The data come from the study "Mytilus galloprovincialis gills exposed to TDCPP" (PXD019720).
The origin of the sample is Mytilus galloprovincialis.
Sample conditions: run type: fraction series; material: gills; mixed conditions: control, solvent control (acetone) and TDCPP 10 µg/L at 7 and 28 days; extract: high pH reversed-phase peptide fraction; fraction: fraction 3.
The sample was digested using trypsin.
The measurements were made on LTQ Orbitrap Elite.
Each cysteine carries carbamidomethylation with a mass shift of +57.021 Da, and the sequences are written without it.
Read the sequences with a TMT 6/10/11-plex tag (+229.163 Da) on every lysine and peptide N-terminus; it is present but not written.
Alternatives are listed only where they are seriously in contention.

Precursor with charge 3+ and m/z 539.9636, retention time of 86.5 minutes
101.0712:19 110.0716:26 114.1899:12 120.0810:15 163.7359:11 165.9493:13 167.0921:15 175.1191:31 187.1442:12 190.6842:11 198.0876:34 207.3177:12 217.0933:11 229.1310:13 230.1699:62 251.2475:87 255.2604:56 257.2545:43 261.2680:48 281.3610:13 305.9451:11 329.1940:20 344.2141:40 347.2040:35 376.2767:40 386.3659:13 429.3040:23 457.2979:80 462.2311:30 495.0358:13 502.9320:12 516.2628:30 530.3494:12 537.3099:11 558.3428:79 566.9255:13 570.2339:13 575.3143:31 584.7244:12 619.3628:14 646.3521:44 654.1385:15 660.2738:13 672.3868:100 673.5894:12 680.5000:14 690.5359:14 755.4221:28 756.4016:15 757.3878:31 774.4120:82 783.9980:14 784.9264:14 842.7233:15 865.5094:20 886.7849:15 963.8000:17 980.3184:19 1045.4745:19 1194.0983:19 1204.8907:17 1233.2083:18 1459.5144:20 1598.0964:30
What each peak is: 175.1191 = y_1 | 347.2040 = y_3 | 462.2311 = y_4 | 575.3143 = y_5 | 646.3521 = y_6 | 774.4120 = y_7 | 344.2141 = b_2 | 457.2979 = b_3 | 558.3428 = b_4 | 672.3868 = b_5 | 229.1310 = y_2-17 | 329.1940 = y_3-18 | 757.3878 = y_7-17 | 755.4221 = b_6-18 | 429.3040 = a_3 | 530.3494 = a_4 | 101.0712 = Q immonium | 230.1699 = tag ion
Call: GGITNTAQAIDTAR (prob. 99%)
Modified residues: only the fixed ones | Formula: C64[13C]4H117N20[15N]O24 | Precursor error: +0.3 ppm | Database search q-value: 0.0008 | Protein match: Collagen, type VI, alpha (MGAL_10B022863, A0A8B6H779) | Species: Mytilus galloprovincialis | Observed mass: 1616.869 Da | Order taken from the database: G1-G2, T6-A7, T12-A13